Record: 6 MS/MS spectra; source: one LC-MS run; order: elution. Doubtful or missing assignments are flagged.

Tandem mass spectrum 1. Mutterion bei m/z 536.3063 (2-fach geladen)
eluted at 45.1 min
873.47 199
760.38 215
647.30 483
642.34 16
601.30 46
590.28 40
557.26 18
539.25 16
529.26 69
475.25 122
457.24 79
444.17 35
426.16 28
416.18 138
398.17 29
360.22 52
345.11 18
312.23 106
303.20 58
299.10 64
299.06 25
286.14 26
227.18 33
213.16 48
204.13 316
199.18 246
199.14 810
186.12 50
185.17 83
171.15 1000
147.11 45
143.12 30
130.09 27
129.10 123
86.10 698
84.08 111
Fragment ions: y(1) +K = 147.11, y(2) +G = 204.13, y(3) +V = 303.20, y(4) +G = 360.22, y(5) +S[+27.9949] = 475.25, y(6) +D = 590.28, y(7) +G = 647.30, y(8) +I = 760.38, y(9) +L = 873.47, b(2) +VV = 199.14, b(3) +L = 312.23, y(1)-H2O = 129.10, y(1)-NH3 = 130.09, y(2)-H2O = 186.12, y(5)-H2O = 457.24, a(2) = 171.15, VL-CO internal = 185.17, LI-CO internal = 199.18, VL internal = 213.16, LI internal = 227.18, IGD internal = 286.14, GDS[+27.9949]G internal = 345.11, immonium K-NH3 = 84.08, immonium L/I = 86.10
Best candidate: VVLIGDS[+27.9949]GVGK, probability 0.90
Bond coverage: 9 of 10

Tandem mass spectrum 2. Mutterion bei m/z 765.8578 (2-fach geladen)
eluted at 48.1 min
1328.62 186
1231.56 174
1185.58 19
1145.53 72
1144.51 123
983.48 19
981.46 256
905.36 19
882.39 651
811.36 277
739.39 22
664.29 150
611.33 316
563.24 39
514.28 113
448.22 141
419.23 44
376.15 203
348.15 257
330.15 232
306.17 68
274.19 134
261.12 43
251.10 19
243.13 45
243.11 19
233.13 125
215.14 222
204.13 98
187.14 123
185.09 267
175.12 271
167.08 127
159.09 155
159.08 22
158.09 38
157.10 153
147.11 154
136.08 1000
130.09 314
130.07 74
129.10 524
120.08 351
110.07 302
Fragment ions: y(1) +R = 175.12, y(3) +SE[+57.0215] = 448.22, y(4) +D = 563.24, y(5) +T = 664.29, y(6) +F = 811.36, y(7) +A = 882.39, y(8) +V = 981.46, y(9) +Y = 1144.51, y(10) +S = 1231.56, y(11) +P = 1328.62, y(1)-NH3 = 158.09, b(2)-H2O = 185.09, SY internal = 251.10, PSY-H2O internal = 330.15, PSY internal = 348.15, immonium F = 120.08, immonium Y = 136.08
Best candidate: TTPSYVAFTDSE[+57.0215]R, probability 0.65; or TTPSYVAFTD[+57.0215]SER, probability 0.05
Too few site-determining ions to place the modification firmly.

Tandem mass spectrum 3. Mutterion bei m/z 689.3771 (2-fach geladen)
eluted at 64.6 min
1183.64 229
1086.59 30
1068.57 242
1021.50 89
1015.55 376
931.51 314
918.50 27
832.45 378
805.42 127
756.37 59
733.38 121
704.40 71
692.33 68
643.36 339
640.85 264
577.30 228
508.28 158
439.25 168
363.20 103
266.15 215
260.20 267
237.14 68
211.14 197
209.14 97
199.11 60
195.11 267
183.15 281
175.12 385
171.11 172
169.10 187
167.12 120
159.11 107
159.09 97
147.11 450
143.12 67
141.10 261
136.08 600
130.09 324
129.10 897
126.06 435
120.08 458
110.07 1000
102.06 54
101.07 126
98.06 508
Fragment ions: y(1) +K = 147.11, y(2) +L = 260.20, y(5) +MGE = 577.30, y(6) +D = 692.33, y(7) +L = 805.42, y(8) +L = 918.50, y(9) +P = 1015.55, y(9)²⁺ = 508.28, y(10) +A = 1086.59, y(11) +P = 1183.64, y(12)²⁺ +P = 640.85, b(2) +PP = 195.11, b(4) +PA = 363.20, y(1)-H2O = 129.10, y(1)-NH3 = 130.09, y(10)-H2O = 1068.57, a(2) = 167.12, PPA internal = 266.15, PLLD internal = 439.25, immonium E = 102.06
Best candidate: PPPAPLLDMGELK, probability 0.99
Bond coverage: 10 of 12

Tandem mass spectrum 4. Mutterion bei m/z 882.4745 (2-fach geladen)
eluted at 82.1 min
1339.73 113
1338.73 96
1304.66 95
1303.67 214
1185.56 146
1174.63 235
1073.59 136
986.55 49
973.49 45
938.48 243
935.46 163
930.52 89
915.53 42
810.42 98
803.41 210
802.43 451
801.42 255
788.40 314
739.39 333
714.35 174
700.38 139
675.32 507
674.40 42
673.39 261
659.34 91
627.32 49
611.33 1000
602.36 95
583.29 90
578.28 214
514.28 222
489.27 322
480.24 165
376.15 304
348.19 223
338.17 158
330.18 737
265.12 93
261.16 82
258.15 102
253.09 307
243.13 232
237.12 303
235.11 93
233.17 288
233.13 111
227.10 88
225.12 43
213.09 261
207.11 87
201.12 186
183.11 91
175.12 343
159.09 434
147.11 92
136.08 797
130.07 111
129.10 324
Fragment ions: y(1) +K = 147.11, y(4) +NVE = 489.27, y(6) +AL = 673.39, y(7) +E = 802.43, y(9) +AL = 986.55, y(10) +S = 1073.59, y(11) +T = 1174.63, y(12) +E = 1303.67, b(2) +LS = 201.12, b(3) +F = 348.19, y(1)-H2O = 129.10, y(2)-H2O = 258.15, y(13)-NH3²⁺ = 700.38, b(2)-H2O = 183.11, b(3)-H2O = 330.18
Best candidate: LSFIETSALEALNVEK, probability 0.99
Bond coverage: 10 of 15

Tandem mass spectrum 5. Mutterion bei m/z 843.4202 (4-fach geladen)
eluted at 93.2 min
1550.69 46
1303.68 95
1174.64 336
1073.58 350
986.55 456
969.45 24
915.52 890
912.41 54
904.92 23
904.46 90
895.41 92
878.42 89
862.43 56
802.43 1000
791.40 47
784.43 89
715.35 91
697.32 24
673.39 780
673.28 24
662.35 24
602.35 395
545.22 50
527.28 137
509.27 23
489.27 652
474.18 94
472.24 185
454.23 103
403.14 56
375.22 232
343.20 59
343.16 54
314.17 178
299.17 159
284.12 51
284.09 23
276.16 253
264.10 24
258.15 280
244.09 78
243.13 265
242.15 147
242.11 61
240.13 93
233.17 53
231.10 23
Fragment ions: y(2) +EK = 276.16, y(3) +V = 375.22, y(4) +N = 489.27, y(5) +L = 602.35, y(6) +A = 673.39, y(7) +E = 802.43, y(8) +L = 915.52, y(9) +A = 986.55, y(10) +S = 1073.58, y(11) +T = 1174.64, y(12) +E = 1303.68, b(3) +AVA = 242.15, b(4) +T = 343.20, b(5) +E = 472.24, b(14) = 1550.69, y(2)-H2O = 258.15, y(7)-H2O = 784.43, b(5)-H2O = 454.23, b(7)-H2O = 697.32, b(9)-H2O = 912.41, b(17)-H2O²⁺ = 895.41, b(18)-NH3²⁺ = 969.45, TE internal = 231.10, IE internal = 243.13, D[+57.0215]A internal = 244.09, ALN internal = 299.17, ALE internal = 314.17, NVE internal = 343.16, TED[+57.0215] internal = 403.14, ATED[+57.0215] internal = 474.18
Best candidate: AVATED[+57.0215]AQSYAEKEGLSFIETSALEALNVEK, probability 0.65

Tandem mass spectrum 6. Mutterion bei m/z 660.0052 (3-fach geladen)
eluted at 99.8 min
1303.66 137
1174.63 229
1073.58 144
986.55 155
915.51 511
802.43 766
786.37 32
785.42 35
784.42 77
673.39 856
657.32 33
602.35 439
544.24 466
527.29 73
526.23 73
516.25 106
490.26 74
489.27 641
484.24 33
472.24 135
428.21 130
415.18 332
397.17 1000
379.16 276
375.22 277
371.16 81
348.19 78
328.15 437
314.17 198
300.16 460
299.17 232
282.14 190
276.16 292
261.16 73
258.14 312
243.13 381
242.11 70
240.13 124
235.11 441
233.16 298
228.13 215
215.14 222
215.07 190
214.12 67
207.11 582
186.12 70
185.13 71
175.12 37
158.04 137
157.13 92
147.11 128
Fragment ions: y(1) +K = 147.11, y(2) +E = 276.16, y(3) +V = 375.22, y(4) +N = 489.27, y(5) +L = 602.35, y(6) +A = 673.39, y(7) +E = 802.43, y(8) +L = 915.51, y(9) +A = 986.55, y(10) +S = 1073.58, y(11) +T = 1174.63, b(1) +[+27.9949]-E = 158.04, b(2) +G = 215.07, b(3) +L = 328.15, b(4) +S = 415.18, y(2)-H2O = 258.14, y(4)-NH3 = 472.24, y(7)-H2O = 784.42, b(4)-H2O = 397.17, b(5)-H2O = 544.24, b(6)-H2O = 657.32, b(7)-H2O = 786.37, a(3) = 300.16, AL-CO internal = 157.13, AL internal = 185.13, NV-CO internal = 186.12, SF-CO internal = 207.11, NV internal = 214.12, IE-CO internal = 215.14, LN internal = 228.13, FI-CO internal = 233.16, SF internal = 235.11, IE internal = 243.13, FI internal = 261.16, ALN internal = 299.17, ALE internal = 314.17, LSF internal = 348.19, EALN internal = 428.21
Best candidate: [+27.9949]-EGLSFIETSALEALNVEK, probability 0.85
Bond coverage: 15 of 17

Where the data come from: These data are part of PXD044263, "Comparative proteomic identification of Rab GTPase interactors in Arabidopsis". Species of origin: Arabidopsis thaliana. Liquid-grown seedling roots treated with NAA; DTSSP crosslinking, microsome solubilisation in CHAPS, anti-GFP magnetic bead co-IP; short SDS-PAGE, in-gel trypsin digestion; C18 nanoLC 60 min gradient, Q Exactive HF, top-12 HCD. Sample conditions: strain: Col-0; material: roots; treatment: naphthyl acetic acid; dose: 5 µM; time: 3 days after treatment (17 days growth); medium: 0.3x Murashige and Skoog, 1% sucrose, liquid; extract: anti-GFP co-immunoprecipitation of crosslinked microsomes. Proteins were digested with trypsin.